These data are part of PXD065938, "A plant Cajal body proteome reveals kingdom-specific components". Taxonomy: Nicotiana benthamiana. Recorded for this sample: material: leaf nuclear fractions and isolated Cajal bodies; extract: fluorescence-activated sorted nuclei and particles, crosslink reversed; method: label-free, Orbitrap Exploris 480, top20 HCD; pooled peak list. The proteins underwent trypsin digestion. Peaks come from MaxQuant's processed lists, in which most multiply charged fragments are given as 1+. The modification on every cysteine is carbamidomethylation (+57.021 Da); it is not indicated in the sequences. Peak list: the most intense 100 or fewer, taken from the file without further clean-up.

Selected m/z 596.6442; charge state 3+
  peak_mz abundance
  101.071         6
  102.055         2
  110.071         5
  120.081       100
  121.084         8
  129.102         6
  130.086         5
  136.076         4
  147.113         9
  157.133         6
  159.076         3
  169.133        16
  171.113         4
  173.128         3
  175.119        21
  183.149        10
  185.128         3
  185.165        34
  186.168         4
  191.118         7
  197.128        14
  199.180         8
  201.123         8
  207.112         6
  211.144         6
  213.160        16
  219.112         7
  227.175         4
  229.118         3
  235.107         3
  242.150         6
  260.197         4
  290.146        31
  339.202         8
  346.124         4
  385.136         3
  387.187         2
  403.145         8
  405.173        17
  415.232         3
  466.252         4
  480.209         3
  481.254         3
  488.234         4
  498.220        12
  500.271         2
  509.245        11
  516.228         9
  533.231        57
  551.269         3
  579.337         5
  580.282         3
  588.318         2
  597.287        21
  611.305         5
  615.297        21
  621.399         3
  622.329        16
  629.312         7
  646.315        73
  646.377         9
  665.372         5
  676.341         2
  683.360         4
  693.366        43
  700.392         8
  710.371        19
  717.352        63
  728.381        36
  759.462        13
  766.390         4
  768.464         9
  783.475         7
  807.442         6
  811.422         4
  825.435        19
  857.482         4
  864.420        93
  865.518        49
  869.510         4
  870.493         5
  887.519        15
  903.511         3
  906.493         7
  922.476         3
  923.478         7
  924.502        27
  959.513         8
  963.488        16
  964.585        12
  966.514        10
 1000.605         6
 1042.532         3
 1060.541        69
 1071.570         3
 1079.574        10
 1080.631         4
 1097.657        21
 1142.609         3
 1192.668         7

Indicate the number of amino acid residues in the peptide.
Peptide length = 16 residues.

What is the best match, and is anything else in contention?
VLGTEDLPVFALQDDR [secure, 99%]

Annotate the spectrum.
175.119 y1+, 290.146 y2+, 405.173 y3+, 533.231 y4+, 646.315 y5+, 717.352 y6+, 864.420 y7+, 963.488 y8+, 1060.541 y9+, 213.160 b2+, 500.271 b5+, 615.297 b6+, 728.381 b7+, 825.435 b8+, 924.502 b9+, 1071.570 b10+, 1142.609 b11+, 1042.532 y9-H2O+, 710.371 b7-H2O+, 906.493 b9-H2O+, 185.165 a2+, 700.392 a7+, 157.133 int. AL-CO, 159.076 int. GT, 169.133 int. PV-CO, 171.113 int. LG, 183.149 int. LP-CO, 185.128 int. AL, 191.118 int. FA-CO, 197.128 int. PV, 201.123 int. DL-CO, 211.144 int. LP, 219.112 int. FA, 229.118 int. DL, 242.150 int. LQ, 346.124 int. TED, 403.145 int. GTED, 415.232 int. PVFA, 101.071 Q immonium, 102.055 E immonium, 120.081 F immonium, 121.084 F immonium isotope, 186.168 a2+ isotope

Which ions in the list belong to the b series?
b2, b5, b6, b7, b8, b9, b10 and b11.

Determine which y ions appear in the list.
y1, y2, y3, y4, y5, y6, y7, y8 and y9.